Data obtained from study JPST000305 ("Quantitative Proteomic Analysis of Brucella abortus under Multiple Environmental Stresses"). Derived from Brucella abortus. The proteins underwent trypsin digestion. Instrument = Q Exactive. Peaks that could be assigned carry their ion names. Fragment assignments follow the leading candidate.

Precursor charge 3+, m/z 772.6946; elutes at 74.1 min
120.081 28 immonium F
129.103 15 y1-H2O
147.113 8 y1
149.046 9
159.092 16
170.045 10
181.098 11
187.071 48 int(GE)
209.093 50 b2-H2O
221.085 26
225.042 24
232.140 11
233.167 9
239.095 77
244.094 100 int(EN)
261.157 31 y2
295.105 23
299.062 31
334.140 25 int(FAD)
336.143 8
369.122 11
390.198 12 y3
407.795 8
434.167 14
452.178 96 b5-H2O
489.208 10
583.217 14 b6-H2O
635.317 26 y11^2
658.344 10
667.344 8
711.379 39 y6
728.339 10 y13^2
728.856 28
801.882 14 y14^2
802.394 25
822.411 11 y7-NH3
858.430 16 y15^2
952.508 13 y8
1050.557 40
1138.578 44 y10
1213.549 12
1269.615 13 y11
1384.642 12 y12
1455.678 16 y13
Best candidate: EPGEGMIFADMGELQHALENK [high, 99%]
Mods: none
Chemical formula: C99H154N26O34S2
Calculated monoisotopic mass: 2315.0562 Da
Error: +2.5 ppm
Share of listed intensity explained: 60%
Cleavages seen: 11 of 20
Observed mass: 2315.062 Da